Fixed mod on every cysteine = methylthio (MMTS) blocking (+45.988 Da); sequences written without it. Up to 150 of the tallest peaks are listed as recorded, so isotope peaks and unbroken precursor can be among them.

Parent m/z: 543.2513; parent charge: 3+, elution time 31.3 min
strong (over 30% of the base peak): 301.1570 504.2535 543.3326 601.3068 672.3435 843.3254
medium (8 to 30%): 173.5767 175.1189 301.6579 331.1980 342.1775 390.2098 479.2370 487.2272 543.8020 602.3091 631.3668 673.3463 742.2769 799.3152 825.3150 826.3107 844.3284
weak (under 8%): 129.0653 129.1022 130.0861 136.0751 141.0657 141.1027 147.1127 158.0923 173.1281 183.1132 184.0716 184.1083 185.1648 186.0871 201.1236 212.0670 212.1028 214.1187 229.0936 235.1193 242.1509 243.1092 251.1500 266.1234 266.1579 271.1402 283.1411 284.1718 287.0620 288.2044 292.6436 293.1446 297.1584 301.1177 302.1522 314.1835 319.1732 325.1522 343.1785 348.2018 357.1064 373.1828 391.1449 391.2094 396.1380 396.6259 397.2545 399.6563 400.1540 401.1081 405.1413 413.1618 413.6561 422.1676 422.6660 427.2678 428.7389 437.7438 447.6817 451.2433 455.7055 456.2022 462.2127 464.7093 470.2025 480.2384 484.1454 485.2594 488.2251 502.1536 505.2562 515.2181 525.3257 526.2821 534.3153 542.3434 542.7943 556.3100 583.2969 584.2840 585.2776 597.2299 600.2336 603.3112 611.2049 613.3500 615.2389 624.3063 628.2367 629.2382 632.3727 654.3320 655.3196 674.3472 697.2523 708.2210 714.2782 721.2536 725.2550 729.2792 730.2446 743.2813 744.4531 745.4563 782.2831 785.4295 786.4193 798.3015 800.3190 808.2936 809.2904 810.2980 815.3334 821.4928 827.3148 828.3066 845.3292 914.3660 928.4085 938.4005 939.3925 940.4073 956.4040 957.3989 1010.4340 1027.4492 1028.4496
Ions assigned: 175.1189 y1 +R, 319.1732 y3 +GS, 390.2098 y4 +A, 504.2535 y5 +N, 601.3068 y6 +P, 301.1570 y6^2, 672.3435 y7 +A, 785.4295 y8 +I, 229.0936 b2 +NN, 342.1775 b3 +I, 479.2370 b4 +H, 628.2367 b5 +C, 742.2769 b6 +N, 843.3254 b7 +T, 422.1676 b7^2, 956.4040 b8 +I, 1027.4492 b9 +A, 158.0923 y1-NH3, 373.1828 y4-NH3, 487.2272 y5-NH3, 583.2969 y6-H2O, 584.2840 y6-NH3, 292.6436 y6-NH3^2, 654.3320 y7-H2O, 655.3196 y7-NH3, 212.0670 b2-NH3, 325.1522 b3-NH3, 462.2127 b4-NH3, 611.2049 b5-NH3, 725.2550 b6-NH3, 825.3150 b7-H2O, 413.1618 b7-H2O^2, 413.6561 b7-NH3^2, 938.4005 b8-H2O, 314.1835 a3, 451.2433 a4, 714.2782 a6, 815.3334 a7, 928.4085 a8, 129.0653 int. AG, 184.1083 int. PN-CO, 186.0871 int. NA, 212.1028 int. PN, 243.1092 int. NAG, 251.1500 int. IH, 283.1411 int. APN, 287.0620 int. HC, 401.1081 int. HCN, 502.1536 int. HCNT, 293.1446 y6-NH3^2 13C, 301.6579 y6^2 13C, 343.1785 b3 13C, 391.2094 y4 13C, 422.6660 b7^2 13C, 480.2384 b4 13C, 505.2562 y5 13C, 602.3091 y6 13C, 603.3112 y6 13C2, 629.2382 b5 13C, 673.3463 y7 13C, 674.3472 y7 13C2, 743.2813 b6 13C, 844.3284 b7 13C, 845.3292 b7 13C2, 957.3989 b8 13C, 1028.4496 b9 13C
Ranked matches:
  NNIHCNTIAPNAGSR (very high)
Modified residues: only the fixed ones | Matched intensity: 63% | Cleavages seen: 12 of 14 | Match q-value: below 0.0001 | Protein's organism: Mus musculus

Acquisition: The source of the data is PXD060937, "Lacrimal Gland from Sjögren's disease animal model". The sample is from Mus musculus. Lacrimal glands lysed in 8 M urea buffer, sonicated; 200 µg protein digested with trypsin/Lys-C on S-Trap; nanoLC (C18, 120 min gradient) on Orbitrap Fusion, DDA top-20 HCD, label-free quantitation. Digest: trypsin. Fragmentation was carried out by HCD, with Orbitrap Fusion ETD as the instrument.